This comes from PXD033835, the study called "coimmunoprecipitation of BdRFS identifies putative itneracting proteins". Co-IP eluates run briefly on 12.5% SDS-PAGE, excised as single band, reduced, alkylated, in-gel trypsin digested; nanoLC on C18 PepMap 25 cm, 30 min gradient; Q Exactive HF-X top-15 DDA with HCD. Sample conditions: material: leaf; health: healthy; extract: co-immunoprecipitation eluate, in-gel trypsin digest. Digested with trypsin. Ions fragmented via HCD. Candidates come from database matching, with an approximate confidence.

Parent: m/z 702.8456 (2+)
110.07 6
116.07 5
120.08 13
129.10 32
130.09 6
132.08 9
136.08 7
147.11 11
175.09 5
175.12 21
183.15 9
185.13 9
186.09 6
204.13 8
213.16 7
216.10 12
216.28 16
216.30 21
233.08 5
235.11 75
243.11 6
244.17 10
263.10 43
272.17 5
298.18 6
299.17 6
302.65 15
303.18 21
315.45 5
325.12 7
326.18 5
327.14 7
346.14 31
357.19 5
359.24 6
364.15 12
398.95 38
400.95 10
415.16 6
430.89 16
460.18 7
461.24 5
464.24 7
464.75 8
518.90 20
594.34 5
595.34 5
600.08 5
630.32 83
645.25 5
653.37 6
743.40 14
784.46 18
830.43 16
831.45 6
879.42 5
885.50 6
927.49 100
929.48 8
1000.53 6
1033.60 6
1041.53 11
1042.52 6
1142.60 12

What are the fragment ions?
175.12: y1+ +R, 303.18: y2+ +Q, 630.32: y5+ +PTE, 743.40: y6+ +L, 830.43: y7+ +S, 927.49: y8+ +P, 464.24: y8++, 1041.53: y9+ +N, 263.10: b2+ +DF, 364.15: b3+ +T, 346.14: b3-H2O+, 460.18: b4-H2O+, 645.25: b6-NH3+, 235.11: a2+, 216.10: int TN, 298.18: int PSL, 120.08: imm(F)

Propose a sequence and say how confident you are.
DFTNPSLPTEQR
Confidence in the match: 99%